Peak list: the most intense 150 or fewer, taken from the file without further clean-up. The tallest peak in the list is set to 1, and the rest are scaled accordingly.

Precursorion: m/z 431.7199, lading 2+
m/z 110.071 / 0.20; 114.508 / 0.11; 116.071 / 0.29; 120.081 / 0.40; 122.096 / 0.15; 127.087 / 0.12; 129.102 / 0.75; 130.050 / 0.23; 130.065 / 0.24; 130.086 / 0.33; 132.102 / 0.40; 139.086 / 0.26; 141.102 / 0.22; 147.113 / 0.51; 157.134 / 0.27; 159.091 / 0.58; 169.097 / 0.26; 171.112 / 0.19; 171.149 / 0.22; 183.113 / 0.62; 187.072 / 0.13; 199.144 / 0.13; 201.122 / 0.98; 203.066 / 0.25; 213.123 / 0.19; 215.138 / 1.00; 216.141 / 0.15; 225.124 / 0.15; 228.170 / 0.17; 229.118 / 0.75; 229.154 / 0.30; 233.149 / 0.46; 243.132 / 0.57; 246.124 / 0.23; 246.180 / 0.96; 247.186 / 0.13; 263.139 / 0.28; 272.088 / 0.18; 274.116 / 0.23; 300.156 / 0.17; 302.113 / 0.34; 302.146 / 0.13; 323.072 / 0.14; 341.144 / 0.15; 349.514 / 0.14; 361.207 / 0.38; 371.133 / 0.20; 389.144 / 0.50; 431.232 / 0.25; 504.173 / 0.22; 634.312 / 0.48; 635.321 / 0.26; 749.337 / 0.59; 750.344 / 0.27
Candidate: LDSWDVK [0.98]
Modifications: none
Formula: C39H59N9O13
Precursor error: +2.3 ppm
Explained intensity: 46%
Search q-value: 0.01
Order not fixed by the main ion series: S3-W4
Labelled peaks:
| m/z | ion |
|---|---|
| 201.122 | a2 |
| 246.180 | y2 |
| 129.102 | y1-H2O |
| 229.118 | b2 |
| 749.337 | y6 |
| 159.091 | W immonium |
| 147.113 | y1 |
| 389.144 | int(DSW) |
| 634.312 | y5 |
| 361.207 | y3 |
| 130.086 | y1-NH3 |
| 229.154 | y2-NH3 |
| 750.344 | y6+i |
| 635.321 | y5+i |
| 504.173 | int(DSWD) |
| 371.133 | int(DSW-H2O) |
| 228.170 | y2-H2O |

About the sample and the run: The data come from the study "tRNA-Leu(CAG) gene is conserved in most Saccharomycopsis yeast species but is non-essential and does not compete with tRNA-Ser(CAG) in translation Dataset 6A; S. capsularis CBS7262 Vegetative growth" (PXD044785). Species of origin: Saccharomycopsis capsularis. Experimental condition: strain: CBS7262; material: cells; time: vegetative growth, 3 days; medium: YPD agar. The proteins underwent trypsin digestion. Instrument = Q Exactive; fragmentation = HCD.